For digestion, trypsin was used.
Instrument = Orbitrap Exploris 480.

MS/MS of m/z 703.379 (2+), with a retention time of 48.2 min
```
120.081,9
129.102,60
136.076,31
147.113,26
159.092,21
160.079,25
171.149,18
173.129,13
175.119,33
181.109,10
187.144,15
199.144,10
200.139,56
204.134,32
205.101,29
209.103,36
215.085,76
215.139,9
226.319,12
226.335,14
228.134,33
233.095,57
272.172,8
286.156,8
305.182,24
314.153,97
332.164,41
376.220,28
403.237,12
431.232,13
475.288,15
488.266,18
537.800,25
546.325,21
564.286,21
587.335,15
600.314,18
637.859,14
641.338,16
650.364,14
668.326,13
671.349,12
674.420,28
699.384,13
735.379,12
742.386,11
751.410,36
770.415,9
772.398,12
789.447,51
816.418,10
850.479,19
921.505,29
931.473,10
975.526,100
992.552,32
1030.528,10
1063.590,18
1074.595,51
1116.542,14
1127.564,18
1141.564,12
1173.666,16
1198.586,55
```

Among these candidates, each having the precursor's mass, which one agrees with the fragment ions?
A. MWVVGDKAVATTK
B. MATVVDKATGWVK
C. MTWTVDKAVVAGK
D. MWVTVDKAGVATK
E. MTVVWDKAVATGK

Answer: E
Matching b and y ions: 3 for A, 4 for B, 6 for C, 7 for D and 19 for E.

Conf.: 99%
Peaks accounted for: y(1)-H2O = 129.102, y(1) = 147.113, immonium W = 159.092, int VV-CO = 171.149, int VV = 199.144, int KA = 200.139, y(2) = 204.134, a(2) = 205.101, b(2)-H2O = 215.085, b(2) = 233.095, int VW = 286.156, y(3) = 305.182, b(3)-H2O = 314.153, b(3) = 332.164, y(4) = 376.220, a(4) = 403.237, b(4) = 431.232, y(5) = 475.288, y(9) 2+ = 488.266, y(10) 2+ = 537.800, y(6) = 546.325, y(11) 2+ = 587.335, y(12) 2+ = 637.859, y(7) = 674.420, y(8) = 789.447, b(8) = 931.473, y(9) = 975.526, y(10) = 1074.595, y(11) = 1173.666